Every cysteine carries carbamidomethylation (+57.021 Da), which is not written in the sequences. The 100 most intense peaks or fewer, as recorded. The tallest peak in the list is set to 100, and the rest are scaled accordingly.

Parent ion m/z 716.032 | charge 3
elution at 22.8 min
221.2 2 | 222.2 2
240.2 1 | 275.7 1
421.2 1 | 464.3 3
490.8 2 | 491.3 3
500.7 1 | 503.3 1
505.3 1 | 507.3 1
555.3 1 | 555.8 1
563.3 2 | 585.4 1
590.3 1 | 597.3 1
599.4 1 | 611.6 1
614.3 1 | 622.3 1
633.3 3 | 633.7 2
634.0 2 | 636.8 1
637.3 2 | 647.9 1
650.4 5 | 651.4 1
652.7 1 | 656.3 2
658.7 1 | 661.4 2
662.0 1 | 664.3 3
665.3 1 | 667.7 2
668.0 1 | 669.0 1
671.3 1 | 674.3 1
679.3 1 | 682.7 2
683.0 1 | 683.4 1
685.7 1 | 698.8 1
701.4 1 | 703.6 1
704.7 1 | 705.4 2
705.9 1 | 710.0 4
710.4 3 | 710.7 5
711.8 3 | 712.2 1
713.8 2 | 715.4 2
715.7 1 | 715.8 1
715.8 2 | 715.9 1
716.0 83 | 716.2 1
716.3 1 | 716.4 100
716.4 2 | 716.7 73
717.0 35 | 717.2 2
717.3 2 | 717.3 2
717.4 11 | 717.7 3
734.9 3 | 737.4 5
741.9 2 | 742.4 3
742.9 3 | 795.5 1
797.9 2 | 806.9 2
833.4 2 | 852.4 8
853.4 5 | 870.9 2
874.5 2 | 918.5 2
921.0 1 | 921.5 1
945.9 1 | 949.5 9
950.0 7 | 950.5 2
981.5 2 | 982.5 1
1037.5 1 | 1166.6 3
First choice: TFGTKEPLYEKDSSVAARF
Estimated probability: 0.99
Modifications: none
Molecular formula: C97H148N24O31
Calculated mass: 2145.0742 Da
Share of listed intensity explained: 13%
Bonds covered: 11 of 18
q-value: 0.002
Source protein: Cleavage and polyadenylation specificity factor subunit 5 (NUDT21, O43809)
Protein positions: 46-64
Neutral mass: 2145.074 Da
Order not fixed by the main ion series: T1-F2, T4-E6, P7-L8, A16-F19
Fragment assignments: 464.3: y4; 563.3: y5; 650.4: y6; 737.4: y7; 852.4: y8; 490.8: y9++; 555.3: y10++; 636.8: y11++; 741.9: y13++; 921.0: y16++; 949.5: y17++; 664.3: b6; 874.5: b8; 1037.5: b9; 1166.6: b10; 647.9: b11++; 705.4: b12++; 221.2: a2; 710.0: precursor-H2O+++; 651.4: y6 M+1; 665.3: b6 M+1; 853.4: y8 M+1

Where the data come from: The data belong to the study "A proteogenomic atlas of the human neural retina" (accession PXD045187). Origin (species): Homo sapiens. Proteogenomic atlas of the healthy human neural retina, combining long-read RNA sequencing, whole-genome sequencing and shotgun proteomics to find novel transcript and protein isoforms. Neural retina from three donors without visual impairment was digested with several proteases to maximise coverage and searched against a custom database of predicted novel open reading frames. Sample conditions: material: neural retina; clinical group: healthy (no visual impairment). Protease used: chymotrypsin. The instrument was timsTOF Pro 2. Fragment tolerance: 0.5 m/z.